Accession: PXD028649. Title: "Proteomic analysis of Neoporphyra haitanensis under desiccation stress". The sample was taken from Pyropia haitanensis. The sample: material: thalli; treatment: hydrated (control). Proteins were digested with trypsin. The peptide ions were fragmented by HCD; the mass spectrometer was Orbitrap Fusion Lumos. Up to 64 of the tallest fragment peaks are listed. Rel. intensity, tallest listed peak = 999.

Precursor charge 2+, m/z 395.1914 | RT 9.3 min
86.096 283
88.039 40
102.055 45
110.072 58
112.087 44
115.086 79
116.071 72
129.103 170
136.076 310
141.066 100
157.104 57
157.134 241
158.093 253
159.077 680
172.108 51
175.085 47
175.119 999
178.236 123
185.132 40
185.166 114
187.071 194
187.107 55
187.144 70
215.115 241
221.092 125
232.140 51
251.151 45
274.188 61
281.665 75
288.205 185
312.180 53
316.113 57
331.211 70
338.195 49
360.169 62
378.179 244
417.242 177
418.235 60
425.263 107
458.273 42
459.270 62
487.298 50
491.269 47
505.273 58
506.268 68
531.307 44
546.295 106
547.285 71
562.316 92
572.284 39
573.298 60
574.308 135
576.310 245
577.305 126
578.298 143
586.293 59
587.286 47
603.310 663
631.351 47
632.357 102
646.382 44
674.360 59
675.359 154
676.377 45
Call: DAGEELR
Conf.: 99%
Competing matches: none found
Precursor error: +2.3 ppm
Matched intensity: 46%
Bonds covered: 6 of 6
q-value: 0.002
Observed mass: 788.368 Da
Marked peaks:
- 86.096: imm L/I
- 88.039: a1
- 102.055: imm E
- 112.087: imm R-NH3
- 158.093: y1-NH3
- 159.077: a2
- 175.119: y1
- 187.071: b2
- 288.205: y2
- 316.113: int. GEE
- 417.242: y3
- 546.295: y4
- 586.293: y5-NH3
- 603.310: y5
- 674.360: y6